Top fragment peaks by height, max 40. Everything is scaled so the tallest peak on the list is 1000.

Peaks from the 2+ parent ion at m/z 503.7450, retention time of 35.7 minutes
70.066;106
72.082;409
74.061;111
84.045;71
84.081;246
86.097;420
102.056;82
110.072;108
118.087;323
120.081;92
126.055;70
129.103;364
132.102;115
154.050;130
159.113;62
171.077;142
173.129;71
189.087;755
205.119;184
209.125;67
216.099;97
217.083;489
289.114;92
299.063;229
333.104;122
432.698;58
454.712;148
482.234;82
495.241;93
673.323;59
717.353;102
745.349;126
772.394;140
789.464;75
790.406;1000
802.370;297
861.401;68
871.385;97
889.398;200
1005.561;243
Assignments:
72.082: immonium V
84.045: immonium E-H2O
86.097: immonium L/I
102.056: immonium E
118.087: y1
189.087: a2
205.119: y2
217.083: b2
717.353: a7
745.349: b7
772.394: y8-H2O
790.406: y8
802.370: b8
871.385: b9-H2O
889.398: b9
Peptide call: SEGDRSLGSV
Match probability: 90%
Mods: none
Formula: C39H67N13O18
Precursor error: +2.7 ppm
Intensity explained: 61%
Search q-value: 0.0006
Species: Homo sapiens
Order taken from the database: S1-E2, G3-L7

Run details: In terms of species, the sample is from Homo sapiens. Sample conditions: extract: MHC class I immunoprecipitated peptides. Was there a digestion step? No, the peptides were measured without protease treatment. MS instrument: orbitrap.